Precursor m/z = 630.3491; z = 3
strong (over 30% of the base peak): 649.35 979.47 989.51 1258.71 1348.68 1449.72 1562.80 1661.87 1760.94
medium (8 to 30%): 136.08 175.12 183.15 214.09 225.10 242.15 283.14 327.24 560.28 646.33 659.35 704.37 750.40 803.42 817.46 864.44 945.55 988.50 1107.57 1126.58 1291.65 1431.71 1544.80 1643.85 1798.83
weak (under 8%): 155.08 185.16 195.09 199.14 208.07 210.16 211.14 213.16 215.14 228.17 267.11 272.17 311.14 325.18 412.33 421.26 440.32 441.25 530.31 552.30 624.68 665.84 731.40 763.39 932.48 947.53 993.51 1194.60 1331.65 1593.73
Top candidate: KVVLTGPSKDNTPMFVR (confident, 99%)
Modified residues: none
Elemental formula: C84H141N23O24S
Monoisotopic mass: 1888.0241 Da
Precursor mass error: +0.7 ppm
Matched intensity: 59%
Matched peaks:
int(GP): 155.08
y1: 175.12
int(VL-CO): 185.16
int(VV): 199.14
b2-H2O: 210.16
b2-NH3: 211.14
int(VL): 213.16
int(LT): 215.14
b2: 228.17
y5²⁺: 325.18
b3: 327.24
a4: 412.33
y3: 421.26
b4: 440.32
y4: 552.30
precursor-NH3³⁺: 624.68
y11²⁺: 646.33
y5: 649.35
y12-H2O²⁺: 665.84
y6: 750.40
y7: 864.44
y8: 979.47
y9: 1107.57
y10: 1194.60
y11: 1291.65
y12-NH3: 1331.65
y12: 1348.68
y13-H2O: 1431.71
y13: 1449.72
y14-H2O: 1544.80
y14: 1562.80
y15: 1661.87
y16: 1760.94

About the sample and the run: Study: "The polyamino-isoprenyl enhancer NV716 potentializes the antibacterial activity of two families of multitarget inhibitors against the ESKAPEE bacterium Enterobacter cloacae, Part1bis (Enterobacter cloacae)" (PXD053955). The sample analysed here came from Enterobacter cloacae. The digesting enzyme was trypsin. These spectra were measured on Q Exactive Plus. Where isotope peaks gave a fragment's charge, it was converted to its singly charged m/z.